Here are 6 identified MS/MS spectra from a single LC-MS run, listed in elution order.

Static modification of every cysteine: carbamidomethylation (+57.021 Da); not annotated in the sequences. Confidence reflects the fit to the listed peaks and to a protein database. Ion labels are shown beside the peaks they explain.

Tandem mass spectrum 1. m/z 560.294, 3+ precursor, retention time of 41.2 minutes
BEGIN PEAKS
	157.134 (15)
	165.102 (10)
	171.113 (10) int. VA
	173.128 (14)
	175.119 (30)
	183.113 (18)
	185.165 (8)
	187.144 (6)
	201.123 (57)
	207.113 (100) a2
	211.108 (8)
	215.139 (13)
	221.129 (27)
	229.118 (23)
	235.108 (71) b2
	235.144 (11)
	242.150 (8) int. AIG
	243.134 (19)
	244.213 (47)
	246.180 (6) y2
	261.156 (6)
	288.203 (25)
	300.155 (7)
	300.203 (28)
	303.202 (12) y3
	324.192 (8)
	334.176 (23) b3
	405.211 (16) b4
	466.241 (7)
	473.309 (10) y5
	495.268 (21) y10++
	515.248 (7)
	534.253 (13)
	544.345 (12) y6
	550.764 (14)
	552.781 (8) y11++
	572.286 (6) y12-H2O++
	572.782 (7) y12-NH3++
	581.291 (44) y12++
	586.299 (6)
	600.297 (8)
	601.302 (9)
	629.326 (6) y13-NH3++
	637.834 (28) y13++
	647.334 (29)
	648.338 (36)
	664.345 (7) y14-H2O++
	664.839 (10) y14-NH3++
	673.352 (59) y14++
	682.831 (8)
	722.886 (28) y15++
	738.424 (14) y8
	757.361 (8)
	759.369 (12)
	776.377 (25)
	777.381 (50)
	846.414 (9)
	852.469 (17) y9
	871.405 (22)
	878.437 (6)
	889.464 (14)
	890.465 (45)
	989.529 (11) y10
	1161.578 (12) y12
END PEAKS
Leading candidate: AYVAIGDHNGHAGLGVK
Conf.: firm, 99%
Likely interfering peptide: EVIELENGSK, charge 2, m/z 559.29; its peaks: b2 229.118, y5 534.253, y6 647.334, y7 776.377, y8 889.464

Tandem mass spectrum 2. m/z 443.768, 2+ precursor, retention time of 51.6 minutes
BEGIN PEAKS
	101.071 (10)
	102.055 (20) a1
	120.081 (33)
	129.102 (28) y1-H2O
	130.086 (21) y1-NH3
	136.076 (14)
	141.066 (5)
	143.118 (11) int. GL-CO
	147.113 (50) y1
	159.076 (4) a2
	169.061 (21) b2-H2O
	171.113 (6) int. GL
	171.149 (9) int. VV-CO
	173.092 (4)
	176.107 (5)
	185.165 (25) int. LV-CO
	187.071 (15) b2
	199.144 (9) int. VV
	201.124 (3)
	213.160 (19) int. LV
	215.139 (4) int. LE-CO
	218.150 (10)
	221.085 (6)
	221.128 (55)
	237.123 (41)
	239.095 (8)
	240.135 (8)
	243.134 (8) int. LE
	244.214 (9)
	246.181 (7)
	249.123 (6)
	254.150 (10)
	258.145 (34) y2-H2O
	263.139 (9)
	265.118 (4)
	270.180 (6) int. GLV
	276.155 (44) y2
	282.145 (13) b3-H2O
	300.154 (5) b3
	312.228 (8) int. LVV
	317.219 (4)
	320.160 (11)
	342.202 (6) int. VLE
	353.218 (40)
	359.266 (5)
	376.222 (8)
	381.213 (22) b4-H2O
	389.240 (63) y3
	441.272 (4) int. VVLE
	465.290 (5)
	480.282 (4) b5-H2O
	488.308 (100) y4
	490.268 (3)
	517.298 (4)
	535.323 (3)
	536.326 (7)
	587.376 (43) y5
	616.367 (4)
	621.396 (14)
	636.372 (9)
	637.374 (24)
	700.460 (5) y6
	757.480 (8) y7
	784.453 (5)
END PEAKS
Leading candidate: EGLVVLEK
Conf.: firm, 99%

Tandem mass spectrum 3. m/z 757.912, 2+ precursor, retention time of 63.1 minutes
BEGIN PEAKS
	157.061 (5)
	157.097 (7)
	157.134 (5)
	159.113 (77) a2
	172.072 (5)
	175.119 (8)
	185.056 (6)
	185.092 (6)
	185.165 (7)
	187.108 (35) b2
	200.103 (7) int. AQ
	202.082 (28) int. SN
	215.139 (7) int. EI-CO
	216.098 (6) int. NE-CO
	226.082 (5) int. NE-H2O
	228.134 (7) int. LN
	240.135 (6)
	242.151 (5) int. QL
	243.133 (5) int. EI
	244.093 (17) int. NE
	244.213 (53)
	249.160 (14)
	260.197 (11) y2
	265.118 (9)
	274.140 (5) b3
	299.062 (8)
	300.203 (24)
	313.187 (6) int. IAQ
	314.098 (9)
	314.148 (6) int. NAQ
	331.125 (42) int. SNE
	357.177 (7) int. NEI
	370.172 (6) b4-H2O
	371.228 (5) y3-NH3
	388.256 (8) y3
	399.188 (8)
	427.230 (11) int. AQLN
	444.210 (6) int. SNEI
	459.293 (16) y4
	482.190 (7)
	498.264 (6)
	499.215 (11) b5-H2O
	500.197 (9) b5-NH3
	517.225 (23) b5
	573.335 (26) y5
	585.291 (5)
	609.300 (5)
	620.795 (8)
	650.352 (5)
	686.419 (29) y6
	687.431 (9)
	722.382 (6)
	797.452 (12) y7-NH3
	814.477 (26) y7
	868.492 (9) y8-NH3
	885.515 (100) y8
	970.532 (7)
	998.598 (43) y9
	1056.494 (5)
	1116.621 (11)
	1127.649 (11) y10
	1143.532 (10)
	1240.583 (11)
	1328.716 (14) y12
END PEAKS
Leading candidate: SVSNEIAQLNAQIK
Conf.: firm, 99%

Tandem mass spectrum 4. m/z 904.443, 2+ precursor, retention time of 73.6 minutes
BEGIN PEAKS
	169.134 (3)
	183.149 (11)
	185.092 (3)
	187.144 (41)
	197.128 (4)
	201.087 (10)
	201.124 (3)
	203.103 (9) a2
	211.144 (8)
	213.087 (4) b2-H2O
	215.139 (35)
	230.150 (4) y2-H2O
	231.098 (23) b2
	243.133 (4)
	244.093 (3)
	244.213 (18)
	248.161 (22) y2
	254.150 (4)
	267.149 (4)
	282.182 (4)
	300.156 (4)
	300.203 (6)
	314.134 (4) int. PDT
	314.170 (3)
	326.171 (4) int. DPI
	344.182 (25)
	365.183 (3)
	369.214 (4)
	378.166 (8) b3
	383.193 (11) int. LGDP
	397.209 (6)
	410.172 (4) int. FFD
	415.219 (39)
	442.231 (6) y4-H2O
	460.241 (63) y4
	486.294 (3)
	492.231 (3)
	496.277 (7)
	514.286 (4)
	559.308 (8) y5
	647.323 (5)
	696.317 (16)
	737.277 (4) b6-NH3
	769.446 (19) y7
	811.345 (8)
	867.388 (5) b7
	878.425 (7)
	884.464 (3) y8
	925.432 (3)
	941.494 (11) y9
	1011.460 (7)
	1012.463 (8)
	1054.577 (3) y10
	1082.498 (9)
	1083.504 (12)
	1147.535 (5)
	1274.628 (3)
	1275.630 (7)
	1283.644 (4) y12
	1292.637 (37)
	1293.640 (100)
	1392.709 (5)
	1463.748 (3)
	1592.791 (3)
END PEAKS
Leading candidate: TEFFDNLGDPIVPDTK
Conf.: firm, 99%
Likely interfering peptide: TIEAVPIASIDGFTEDK, charge 2, m/z 903.46; its peaks: b2 215.139, b3 344.182, b4 415.219, y4 492.231, b5 514.286, y6 696.317, y7 811.345, y9 1011.460, y10 1082.498, y12 1292.637

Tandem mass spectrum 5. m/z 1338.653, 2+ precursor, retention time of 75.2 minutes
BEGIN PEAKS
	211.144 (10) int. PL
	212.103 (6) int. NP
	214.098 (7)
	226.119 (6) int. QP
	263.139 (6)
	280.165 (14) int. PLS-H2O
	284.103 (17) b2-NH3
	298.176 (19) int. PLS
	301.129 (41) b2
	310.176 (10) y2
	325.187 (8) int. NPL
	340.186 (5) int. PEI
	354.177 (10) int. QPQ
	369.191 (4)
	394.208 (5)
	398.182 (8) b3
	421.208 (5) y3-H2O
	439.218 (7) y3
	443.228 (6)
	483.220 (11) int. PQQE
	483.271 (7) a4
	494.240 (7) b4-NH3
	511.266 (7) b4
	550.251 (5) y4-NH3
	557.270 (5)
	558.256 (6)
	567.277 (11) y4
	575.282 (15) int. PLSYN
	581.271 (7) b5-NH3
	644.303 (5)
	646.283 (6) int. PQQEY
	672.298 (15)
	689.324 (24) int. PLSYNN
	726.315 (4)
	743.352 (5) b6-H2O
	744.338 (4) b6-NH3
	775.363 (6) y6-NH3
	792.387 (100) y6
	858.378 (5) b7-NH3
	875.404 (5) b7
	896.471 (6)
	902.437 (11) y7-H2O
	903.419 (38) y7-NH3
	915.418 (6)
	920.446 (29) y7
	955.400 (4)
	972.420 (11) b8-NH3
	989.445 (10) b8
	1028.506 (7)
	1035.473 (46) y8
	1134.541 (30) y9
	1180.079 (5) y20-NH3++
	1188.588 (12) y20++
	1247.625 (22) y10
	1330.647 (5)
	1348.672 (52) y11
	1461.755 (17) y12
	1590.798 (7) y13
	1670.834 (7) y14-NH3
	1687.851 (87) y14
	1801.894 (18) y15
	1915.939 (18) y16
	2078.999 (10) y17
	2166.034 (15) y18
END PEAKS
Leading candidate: WNPLSYNNPEITLVDQPQQEYK
Conf.: firm, 99%

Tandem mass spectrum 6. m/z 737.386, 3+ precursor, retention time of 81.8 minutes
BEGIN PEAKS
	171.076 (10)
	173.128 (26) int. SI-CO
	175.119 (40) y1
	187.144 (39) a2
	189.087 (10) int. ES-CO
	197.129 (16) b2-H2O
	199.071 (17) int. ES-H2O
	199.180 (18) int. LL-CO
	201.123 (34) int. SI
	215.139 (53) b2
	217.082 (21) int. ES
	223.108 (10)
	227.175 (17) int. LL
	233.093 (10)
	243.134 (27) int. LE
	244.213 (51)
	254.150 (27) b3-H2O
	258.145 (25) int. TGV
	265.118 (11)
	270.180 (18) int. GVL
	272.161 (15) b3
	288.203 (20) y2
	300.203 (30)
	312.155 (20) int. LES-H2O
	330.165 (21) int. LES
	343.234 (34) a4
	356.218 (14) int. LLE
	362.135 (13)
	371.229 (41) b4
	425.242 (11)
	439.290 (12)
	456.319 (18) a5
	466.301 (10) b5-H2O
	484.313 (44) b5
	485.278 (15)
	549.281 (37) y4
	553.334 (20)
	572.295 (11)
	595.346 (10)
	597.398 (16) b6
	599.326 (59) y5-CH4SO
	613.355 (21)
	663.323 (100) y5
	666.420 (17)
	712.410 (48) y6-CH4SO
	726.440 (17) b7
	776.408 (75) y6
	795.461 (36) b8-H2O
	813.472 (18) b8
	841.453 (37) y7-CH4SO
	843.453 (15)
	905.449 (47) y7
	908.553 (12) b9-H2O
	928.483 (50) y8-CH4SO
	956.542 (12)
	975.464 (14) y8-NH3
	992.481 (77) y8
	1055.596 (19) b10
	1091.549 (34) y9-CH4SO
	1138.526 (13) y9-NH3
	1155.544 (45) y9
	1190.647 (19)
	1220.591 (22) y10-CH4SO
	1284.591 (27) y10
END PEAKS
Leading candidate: ITGVLLESIEYSELNNM(+15.99)LR
Conf.: firm, 99%

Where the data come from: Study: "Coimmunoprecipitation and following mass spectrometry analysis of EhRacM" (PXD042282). Organism(s): Entamoeba histolytica HM-1:IMSS. DSP crosslinking, anti-HA agarose immunoprecipitation, HA-peptide elution; SP3 cleanup, reduction/alkylation, on-bead trypsin digestion; nanoLC C18 reverse-phase, Orbitrap Fusion Lumos DDA with HCD; Mascot/Scaffold search. The sample: strain: HM-1:IMSS; material: trophozoites; genotype: empty vector (pEhEx-HA mock); treatment: DSP crosslinking; medium: BIS medium; extract: anti-HA co-immunoprecipitation eluate. The peptides result from digestion with trypsin. Acquired on Orbitrap Fusion Lumos.